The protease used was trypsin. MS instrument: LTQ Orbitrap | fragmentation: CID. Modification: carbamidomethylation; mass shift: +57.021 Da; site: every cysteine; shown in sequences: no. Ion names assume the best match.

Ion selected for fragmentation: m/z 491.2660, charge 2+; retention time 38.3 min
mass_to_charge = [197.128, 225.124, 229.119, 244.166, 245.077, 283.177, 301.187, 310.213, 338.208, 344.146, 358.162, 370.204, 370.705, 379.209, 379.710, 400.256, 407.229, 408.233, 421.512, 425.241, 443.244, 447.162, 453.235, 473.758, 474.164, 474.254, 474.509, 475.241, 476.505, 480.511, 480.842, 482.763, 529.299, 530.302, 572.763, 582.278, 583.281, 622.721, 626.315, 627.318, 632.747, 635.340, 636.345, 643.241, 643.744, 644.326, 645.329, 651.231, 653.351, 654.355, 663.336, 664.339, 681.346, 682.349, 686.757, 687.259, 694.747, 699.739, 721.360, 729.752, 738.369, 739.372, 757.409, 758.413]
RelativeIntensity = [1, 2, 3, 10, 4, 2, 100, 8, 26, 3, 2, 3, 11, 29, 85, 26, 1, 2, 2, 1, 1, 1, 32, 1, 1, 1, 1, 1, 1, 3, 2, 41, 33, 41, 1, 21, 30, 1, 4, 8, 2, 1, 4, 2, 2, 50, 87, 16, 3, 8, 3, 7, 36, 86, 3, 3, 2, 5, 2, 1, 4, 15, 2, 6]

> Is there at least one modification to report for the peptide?
Reportable modification: yes; cyclisation to pyroglutamate on the N-terminus.

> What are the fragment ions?
197.128 is a2; 225.124 is b2; 229.119 is internal LD; 244.166 is y2; 245.077 is internal DE; 283.177 is y3-H2O; 301.187 is y3; 310.213 is a3; 338.208 is b3; 344.146 is internal DEV; 358.162 is internal LDE; 370.204 is y7-H2O²⁺; 379.209 is y7²⁺; 400.256 is y4; 425.241 is a4; 453.235 is b4; 529.299 is y5; 582.278 is b5; 626.315 is y6-H2O; 644.326 is y6; 653.351 is a6; 663.336 is b6-H2O; 681.346 is b6; 738.369 is b7; 757.409 is y7

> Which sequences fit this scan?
{"(pyro)-QLLDEVGPK": "almost certain"}

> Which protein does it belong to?
Pyruvate carboxylase (pycA, A0A0H3JRU9), residues 513 to 521.

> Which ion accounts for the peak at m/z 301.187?
m/z 301.187 is labelled y3, which refers to the last 3 residues (GPK), charge 1+.

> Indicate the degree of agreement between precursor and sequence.
m/z (calc) = 491.2662; error = -0.4 ppm.

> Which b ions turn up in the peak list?
b2, b3, b4, b5, b6 and b7.